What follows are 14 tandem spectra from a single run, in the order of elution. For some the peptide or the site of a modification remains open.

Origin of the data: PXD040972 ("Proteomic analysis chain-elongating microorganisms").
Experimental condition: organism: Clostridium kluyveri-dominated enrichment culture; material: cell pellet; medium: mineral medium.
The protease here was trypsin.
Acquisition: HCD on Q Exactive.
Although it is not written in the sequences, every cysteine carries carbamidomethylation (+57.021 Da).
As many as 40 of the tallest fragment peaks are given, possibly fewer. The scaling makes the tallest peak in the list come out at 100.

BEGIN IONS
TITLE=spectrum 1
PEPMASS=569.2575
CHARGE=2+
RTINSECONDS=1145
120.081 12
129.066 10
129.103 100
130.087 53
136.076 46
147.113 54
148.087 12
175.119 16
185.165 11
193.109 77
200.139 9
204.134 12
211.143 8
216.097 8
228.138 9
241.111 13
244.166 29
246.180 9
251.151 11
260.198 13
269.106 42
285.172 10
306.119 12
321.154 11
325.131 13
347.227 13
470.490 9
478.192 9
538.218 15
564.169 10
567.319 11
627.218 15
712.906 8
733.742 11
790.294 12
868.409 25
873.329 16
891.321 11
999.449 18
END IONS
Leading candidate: HMGEDGYTVK at M+1
Confidence: 0.99
Next best: none found
Modifications: none
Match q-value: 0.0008
Peak identities: 129.103 [y1-H2O]; 130.087 [y1-NH3]; 136.076 [immonium Y]; 147.113 [y1]; 241.111 [a2]; 246.180 [y2]; 269.106 [b2]; 347.227 [y3]; 567.319 [y5]; 627.218 [b6]; 790.294 [b7]; 868.409 [y8]; 873.329 [b8-H2O]; 891.321 [b8]; 999.449 [y9]

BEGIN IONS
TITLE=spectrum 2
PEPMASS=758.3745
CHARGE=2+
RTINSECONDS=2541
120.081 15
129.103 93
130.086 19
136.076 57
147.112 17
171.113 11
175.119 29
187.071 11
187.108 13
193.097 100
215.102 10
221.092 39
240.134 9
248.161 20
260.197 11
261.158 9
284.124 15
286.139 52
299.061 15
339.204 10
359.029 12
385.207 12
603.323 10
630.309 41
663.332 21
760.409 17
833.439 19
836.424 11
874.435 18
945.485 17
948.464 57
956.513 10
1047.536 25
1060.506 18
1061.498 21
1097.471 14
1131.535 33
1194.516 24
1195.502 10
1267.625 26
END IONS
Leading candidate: ADVVADAN[+0.9840]GVNNTVR
Confidence: 0.95
Next best: none found
Modifications: deamidation on N8
Mass error: +1.3 ppm
Peak identities: 175.119 [y1]; 187.071 [b2]; 286.139 [b3]; 385.207 [b4]; 603.323 [y5]; 874.435 [y8]; 945.485 [y9]; 1060.506 [y10]; 1131.535 [y11]

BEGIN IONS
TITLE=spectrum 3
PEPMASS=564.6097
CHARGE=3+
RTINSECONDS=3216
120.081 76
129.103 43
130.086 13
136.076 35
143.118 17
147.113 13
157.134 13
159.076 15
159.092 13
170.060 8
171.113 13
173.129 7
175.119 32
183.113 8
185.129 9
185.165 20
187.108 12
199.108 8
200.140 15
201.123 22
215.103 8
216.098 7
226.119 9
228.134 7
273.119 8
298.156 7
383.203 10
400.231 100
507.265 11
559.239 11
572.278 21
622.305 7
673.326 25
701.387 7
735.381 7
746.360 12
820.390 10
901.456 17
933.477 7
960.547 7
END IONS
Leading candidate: KEN[+0.9840]GEPTPTLDQFGR at M+2
Confidence: 0.75
Next best: none found
Peak identities: 120.081 [immonium F]; 175.119 [y1]; 507.265 [y4]; 559.239 [b5]; 622.305 [y5]; 735.381 [y6]; 933.477 [y8]

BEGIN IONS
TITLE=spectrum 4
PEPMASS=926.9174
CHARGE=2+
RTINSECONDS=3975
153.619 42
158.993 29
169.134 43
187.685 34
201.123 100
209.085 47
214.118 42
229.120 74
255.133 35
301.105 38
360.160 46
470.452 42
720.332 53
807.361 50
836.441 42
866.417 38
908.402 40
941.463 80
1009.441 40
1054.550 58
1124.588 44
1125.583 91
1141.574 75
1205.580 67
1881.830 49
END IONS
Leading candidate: DIMSSNPVTTSPDM[+15.9949]DVK
Confidence: 0.40
Next best: none found
Peak identities: 201.123 [a2]; 229.120 [b2]; 360.160 [b3]; 720.332 [y6]; 807.361 [y7]; 908.402 [y8]; 1141.574 [y11-CH4SO]; 1205.580 [y11]

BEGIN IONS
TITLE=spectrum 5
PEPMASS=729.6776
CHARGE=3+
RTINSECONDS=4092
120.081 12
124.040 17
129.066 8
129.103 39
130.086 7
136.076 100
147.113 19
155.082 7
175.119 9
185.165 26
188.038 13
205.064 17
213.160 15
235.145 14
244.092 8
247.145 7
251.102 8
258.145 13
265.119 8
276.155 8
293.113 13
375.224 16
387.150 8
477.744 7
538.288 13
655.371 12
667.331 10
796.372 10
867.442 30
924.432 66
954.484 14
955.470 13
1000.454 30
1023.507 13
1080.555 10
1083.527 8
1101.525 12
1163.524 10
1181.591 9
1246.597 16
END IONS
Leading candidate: IKEAEDAGADYVGAEEYVEK at M+1
Confidence: 0.90
Next best: none found
Modifications: none
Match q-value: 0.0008
Peak identities: 129.066 [internal-AG]; 129.103 [y1-H2O]; 130.086 [y1-NH3]; 136.076 [immonium Y]; 147.113 [y1]; 244.092 [internal-DAG]; 258.145 [y2-H2O]; 265.119 [internal-EY-CO]; 276.155 [y2]; 293.113 [internal-EY]; 375.224 [y3]; 387.150 [internal-AEDA]; 538.288 [y4]; 667.331 [y5]; 796.372 [y6]; 924.432 [y8]; 1000.454 [b10]; 1023.507 [y9]; 1163.524 [b11]

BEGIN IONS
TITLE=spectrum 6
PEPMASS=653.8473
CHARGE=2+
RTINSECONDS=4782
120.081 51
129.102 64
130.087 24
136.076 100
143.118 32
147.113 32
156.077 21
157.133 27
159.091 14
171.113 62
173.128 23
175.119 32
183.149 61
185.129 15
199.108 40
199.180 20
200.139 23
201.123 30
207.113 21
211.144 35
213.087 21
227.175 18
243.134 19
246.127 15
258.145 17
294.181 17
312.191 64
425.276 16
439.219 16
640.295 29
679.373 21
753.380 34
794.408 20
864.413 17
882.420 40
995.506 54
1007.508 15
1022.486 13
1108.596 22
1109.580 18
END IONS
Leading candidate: GIQNVDLDIYR at M+1
Confidence: 0.85
Next best: none found
Modifications: none
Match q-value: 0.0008
Peak identities: 136.076 [immonium Y]; 143.118 [a2]; 171.113 [b2]; 175.119 [y1]; 679.373 [y5]; 794.408 [y6]; 1007.508 [y8]

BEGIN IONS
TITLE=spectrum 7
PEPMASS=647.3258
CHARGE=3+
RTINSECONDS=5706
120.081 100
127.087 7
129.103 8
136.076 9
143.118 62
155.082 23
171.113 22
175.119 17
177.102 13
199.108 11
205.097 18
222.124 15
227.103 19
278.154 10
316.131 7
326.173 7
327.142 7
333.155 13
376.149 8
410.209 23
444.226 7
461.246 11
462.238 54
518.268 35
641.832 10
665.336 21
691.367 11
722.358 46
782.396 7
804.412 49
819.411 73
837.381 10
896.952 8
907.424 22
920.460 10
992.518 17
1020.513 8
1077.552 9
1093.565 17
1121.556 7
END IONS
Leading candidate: none found

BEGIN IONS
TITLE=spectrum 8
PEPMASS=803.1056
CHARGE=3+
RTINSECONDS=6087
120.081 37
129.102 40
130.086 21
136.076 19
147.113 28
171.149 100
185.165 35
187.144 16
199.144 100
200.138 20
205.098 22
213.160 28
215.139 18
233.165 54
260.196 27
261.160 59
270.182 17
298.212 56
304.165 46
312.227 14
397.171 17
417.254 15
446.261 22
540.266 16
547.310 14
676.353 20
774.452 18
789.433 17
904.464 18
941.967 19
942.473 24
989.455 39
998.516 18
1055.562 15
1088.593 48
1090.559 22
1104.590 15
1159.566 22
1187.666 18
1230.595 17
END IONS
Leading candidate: VVVLLGQNHDKLWDITEGELK at M+1
Confidence: 0.99
Next best: none found
Modifications: none
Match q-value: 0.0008
Peak identities: 129.102 [y1-H2O]; 130.086 [y1-NH3]; 147.113 [y1]; 171.149 [a2]; 185.165 [internal-VL-CO]; 187.144 [internal-IT-CO]; 199.144 [b2]; 213.160 [internal-VL]; 215.139 [internal-IT]; 260.196 [y2]; 298.212 [b3]; 312.227 [internal-VVL]; 446.261 [y4]; 676.353 [y6]; 789.433 [y7]; 904.464 [y8]; 941.967 [y16^2+]; 942.473 [y16^2+ 13C]; 998.516 [y17^2+]; 1104.590 [y19^2+]

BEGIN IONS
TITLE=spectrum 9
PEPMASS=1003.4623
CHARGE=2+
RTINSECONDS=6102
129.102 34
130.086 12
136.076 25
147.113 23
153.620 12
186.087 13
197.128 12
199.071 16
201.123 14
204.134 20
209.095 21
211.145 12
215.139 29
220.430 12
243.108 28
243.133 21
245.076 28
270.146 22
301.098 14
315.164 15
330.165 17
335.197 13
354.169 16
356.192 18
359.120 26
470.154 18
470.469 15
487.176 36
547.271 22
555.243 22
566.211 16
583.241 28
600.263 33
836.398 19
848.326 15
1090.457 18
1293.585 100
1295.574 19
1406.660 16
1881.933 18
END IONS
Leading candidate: N[+0.9840]ENQIIPLYDDEDIEGK
Confidence: 0.85
Next best: none found
Modifications: deamidation on N1
Mass error: -3.2 ppm
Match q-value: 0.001
Peak identities: 129.102 [y1-H2O]; 130.086 [y1-NH3]; 136.076 [immonium Y]; 147.113 [y1]; 204.134 [y2]; 211.145 [internal-IP]; 215.139 [internal-IE-CO]; 243.108 [internal-NQ]; 243.133 [internal-IE]; 245.076 [b2]; 315.164 [y3-H2O]; 356.192 [internal-NQI]; 359.120 [b3]; 470.154 [b4-NH3]; 487.176 [b4]; 583.241 [b5-NH3]; 600.263 [b5]; 1293.585 [y11]; 1406.660 [y12]

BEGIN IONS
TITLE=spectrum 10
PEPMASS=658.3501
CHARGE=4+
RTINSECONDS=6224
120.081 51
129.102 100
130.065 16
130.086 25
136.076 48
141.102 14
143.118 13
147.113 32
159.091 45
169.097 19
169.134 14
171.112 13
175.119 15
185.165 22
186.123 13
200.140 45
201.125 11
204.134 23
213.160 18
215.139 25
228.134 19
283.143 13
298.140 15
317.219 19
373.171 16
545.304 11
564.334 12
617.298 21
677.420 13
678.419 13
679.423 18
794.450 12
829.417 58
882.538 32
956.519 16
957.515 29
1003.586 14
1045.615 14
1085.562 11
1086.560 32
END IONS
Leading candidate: KLMEDPWNNVDIKYPVGNVVLGK at M+2
Confidence: 0.30
Next best: KLMEDPWNN[+0.9840]VDIKYPVGNVVLGK at M+1 (confidence 0.30); KLMEDPWN[+0.9840]NVDIKYPVGNVVLGK at M+1 (confidence 0.30)
Either deamidation, or the instrument picked a heavier isotope.
Peak identities for the leading candidate: 129.102 [y1-H2O]; 130.086 [y1-NH3]; 136.076 [immonium Y]; 147.113 [y1]; 159.091 [immonium W]; 186.123 [y2-H2O]; 204.134 [y2]; 317.219 [y3]; 617.298 [b5]; 882.538 [y9]; 1045.615 [y10]

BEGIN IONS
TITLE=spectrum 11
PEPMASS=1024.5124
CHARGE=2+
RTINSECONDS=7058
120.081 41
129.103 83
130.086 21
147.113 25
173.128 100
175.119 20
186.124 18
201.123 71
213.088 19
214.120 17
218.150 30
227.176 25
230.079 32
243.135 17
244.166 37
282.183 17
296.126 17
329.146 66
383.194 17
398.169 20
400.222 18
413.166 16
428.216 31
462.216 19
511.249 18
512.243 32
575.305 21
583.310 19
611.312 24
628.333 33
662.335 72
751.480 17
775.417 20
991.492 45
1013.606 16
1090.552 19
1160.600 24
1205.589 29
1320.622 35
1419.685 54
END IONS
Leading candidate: SIVDNVVDDVSEISLEDAK at M+1
Confidence: 0.99
Next best: none found
Modifications: none
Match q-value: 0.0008
Peak identities: 129.103 [y1-H2O]; 130.086 [y1-NH3]; 147.113 [y1]; 173.128 [a2]; 186.124 [internal-NV-CO]; 201.123 [b2]; 214.120 [internal-NV]; 218.150 [y2]; 230.079 [internal-DN]; 243.135 [internal-EI]; 282.183 [b3-H2O]; 329.146 [internal-VDN]; 428.216 [internal-VDNV]; 462.216 [y4]; 511.249 [b5-H2O]; 512.243 [b5-NH3]; 575.305 [y5]; 611.312 [b6-NH3]; 628.333 [b6]; 662.335 [y6]; 775.417 [y7]; 991.492 [y9]; 1090.552 [y10]; 1205.589 [y11]; 1320.622 [y12]; 1419.685 [y13]

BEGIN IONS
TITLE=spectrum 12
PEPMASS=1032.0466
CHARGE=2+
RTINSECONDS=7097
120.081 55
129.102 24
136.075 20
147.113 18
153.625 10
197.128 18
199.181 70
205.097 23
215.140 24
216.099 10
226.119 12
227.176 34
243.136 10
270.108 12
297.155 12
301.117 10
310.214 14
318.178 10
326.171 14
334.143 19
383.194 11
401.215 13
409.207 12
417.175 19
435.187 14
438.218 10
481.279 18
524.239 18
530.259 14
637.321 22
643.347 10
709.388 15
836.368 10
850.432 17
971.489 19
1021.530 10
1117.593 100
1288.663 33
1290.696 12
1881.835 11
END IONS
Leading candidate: LIFGETIGNPGLNVLDFDK at M+1
Confidence: 0.90
Next best: none found
Modifications: none
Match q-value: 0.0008
Peak identities: 120.081 [immonium F]; 129.102 [y1-H2O]; 147.113 [y1]; 197.128 [internal-TI-H2O]; 199.181 [a2]; 205.097 [internal-FG]; 215.140 [internal-TI]; 227.176 [b2]; 334.143 [internal-FGE]; 409.207 [y3]; 435.187 [internal-FGET]; 481.279 [internal-PGLNV]; 524.239 [y4]; 637.321 [y5]; 643.347 [b6-H2O]; 850.432 [y7]; 1117.593 [y10]; 1288.663 [y12]

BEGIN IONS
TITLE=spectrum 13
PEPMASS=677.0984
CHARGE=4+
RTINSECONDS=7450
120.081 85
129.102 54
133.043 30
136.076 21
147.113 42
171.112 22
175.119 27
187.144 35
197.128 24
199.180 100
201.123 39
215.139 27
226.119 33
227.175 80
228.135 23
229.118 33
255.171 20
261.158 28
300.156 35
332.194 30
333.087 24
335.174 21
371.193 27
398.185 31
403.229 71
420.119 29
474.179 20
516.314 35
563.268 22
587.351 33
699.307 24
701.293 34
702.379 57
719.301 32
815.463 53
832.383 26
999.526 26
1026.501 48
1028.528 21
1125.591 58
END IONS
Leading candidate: VSCGDSIILGNACGASLTLLDALAANK at M+1
Confidence: 0.90
Next best: none found
Modifications: only the fixed ones
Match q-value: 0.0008
Peak identities: 129.102 [y1-H2O]; 133.043 [immonium C(cam)]; 147.113 [y1]; 261.158 [y2]; 300.156 [internal-LDA]; 332.194 [y3]; 333.087 [internal-CGD]; 371.193 [internal-DALA]; 403.229 [y4]; 420.119 [internal-SCGD]; 516.314 [y5]; 587.351 [y6]; 701.293 [b7-H2O]; 702.379 [y7]; 719.301 [b7]; 815.463 [y8]; 832.383 [b8]

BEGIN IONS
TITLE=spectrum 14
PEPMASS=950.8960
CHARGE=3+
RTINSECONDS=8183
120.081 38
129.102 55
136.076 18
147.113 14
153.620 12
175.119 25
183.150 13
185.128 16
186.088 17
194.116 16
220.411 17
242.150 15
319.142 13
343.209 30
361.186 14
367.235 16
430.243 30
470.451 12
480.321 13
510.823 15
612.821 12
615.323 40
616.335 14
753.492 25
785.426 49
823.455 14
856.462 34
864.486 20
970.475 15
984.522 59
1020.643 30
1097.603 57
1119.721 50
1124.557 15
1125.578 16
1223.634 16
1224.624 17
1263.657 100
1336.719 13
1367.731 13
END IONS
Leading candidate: KLIDIAVPLGVIAGLIPSTNPTSTAIFK at M+1
Confidence: 0.60
Next best: none found
Peak identities: 120.081 [immonium F]; 129.102 [y1-H2O]; 147.113 [y1]; 242.150 [internal-IAG]; 367.235 [internal-VPLG]; 480.321 [internal-PLGVI]; 510.823 [b10^2+]; 753.492 [b7]; 864.486 [y8]; 1020.643 [b10]; 1119.721 [b11]; 1263.657 [y12]